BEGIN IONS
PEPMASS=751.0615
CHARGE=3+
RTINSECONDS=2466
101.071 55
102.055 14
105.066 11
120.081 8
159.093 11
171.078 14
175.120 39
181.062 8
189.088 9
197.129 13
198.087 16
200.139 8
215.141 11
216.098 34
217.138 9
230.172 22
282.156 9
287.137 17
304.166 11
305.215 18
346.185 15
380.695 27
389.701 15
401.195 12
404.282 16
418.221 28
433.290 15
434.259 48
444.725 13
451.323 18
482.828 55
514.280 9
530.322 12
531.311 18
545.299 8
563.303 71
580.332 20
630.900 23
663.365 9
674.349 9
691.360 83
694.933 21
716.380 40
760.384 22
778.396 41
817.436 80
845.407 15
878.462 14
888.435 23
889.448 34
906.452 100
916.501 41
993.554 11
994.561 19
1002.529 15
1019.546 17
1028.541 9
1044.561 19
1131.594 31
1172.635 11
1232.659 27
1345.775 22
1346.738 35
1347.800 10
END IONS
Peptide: [+304.2071]-EEQSQITSQVTGQIGWR, near certain, 99%
Mods: a TMTpro tag on the N-terminus | Molecular formula: C90[13C]7H156N26[15N]2O33 | Matched intensity: 63% | Bonds covered: 14 of 16 | Neutral mass: 2250.163 Da
Labelled peaks: 101.071: imm. Q | 102.055: imm. E | 159.093: imm. W | 171.078: internal TS-18 | 175.120: y(1) | 189.088: internal TS | 197.129: internal IT-18 | 198.087: internal QS-18 | 215.141: internal IT | 216.098: internal QS | 287.137: internal TGQ | 305.215: tag ion | 401.195: y(3)-17 | 418.221: y(3) | 434.259: b(1) | 514.280: y(4)-17 | 531.311: y(4) | 563.303: b(2) | 663.365: a(3) | 691.360: b(3) | 716.380: y(6) | 760.384: b(4)-18 | 778.396: b(4) | 817.436: y(7) | 878.462: a(5) | 888.435: b(5)-18 | 906.452: b(5) | 916.501: y(8) | 1019.546: b(6) | 1044.561: y(9) | 1131.594: y(10)

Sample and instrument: Biological source: Mus musculus. The sample: material: medial prefrontal cortex. The proteins were cleaved with trypsin. Data acquired on Orbitrap Fusion Lumos.